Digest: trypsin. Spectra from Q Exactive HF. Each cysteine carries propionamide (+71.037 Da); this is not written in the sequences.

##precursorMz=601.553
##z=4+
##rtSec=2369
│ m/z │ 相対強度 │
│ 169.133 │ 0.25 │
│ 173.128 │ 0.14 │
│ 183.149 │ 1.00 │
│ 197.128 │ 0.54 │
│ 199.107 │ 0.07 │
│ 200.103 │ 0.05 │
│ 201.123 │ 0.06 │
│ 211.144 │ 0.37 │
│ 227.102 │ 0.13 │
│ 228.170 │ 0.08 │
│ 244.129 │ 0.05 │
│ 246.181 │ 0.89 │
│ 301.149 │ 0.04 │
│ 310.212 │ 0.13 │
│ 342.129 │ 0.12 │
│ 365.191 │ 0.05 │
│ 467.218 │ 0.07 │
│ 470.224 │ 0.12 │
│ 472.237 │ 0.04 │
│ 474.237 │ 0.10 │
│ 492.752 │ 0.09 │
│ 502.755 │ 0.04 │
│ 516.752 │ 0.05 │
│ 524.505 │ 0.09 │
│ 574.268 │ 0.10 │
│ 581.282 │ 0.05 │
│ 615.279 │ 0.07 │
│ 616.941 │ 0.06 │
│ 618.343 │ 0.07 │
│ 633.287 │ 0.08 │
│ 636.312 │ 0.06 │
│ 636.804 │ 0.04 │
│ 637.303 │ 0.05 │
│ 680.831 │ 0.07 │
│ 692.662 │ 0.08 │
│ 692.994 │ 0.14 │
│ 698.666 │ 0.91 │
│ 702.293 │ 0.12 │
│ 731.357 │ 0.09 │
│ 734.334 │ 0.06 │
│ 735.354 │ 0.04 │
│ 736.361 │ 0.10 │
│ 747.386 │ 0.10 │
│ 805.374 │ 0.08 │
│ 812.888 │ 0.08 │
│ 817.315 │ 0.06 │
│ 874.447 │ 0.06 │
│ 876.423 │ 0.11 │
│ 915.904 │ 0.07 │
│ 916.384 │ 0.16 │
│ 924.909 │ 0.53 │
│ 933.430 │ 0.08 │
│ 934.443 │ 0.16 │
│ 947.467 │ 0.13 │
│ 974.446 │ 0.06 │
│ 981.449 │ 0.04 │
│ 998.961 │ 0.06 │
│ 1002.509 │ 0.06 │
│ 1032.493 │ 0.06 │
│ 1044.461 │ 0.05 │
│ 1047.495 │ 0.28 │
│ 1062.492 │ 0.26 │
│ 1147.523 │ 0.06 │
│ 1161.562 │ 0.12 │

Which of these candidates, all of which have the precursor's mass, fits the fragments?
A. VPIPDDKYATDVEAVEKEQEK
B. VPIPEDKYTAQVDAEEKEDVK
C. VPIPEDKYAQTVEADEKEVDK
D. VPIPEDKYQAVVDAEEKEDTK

The answer is B, VPIPEDKYTAQVDAEEKEDVK. A count of matched b and y ions gives 6 for A, 19 for B, 14 for C and 9 for D.

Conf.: 0.99
Ions assigned:
246.18	y2
618.34	y5
747.39	y6
876.42	y7
947.47	y8
474.24	y8^2
1062.49	y9
1161.56	y10
581.28	y10^2
680.83	y12^2
731.36	y13^2
812.89	y14^2
934.44	y16^2
998.96	y17^2
1047.50	y18^2
698.67	y18^3
736.36	y19^3
197.13	b2
310.21	b3
228.17	y2-H2O
472.24	y4-H2O
365.19	y6-H2O^2
636.31	y11-H2O^2
636.80	y11-NH3^2
169.13	a2
183.15	int. PI-CO
199.11	int. PE-CO
200.10	int. AQ
211.14	int. PI
227.10	int. PE
244.13	int. DK
301.15	int. TAQ
342.13	int. PED
470.22	int. PEDK
633.29	int. PEDKY
734.33	int. PEDKYT
637.30	y11-NH3^2+i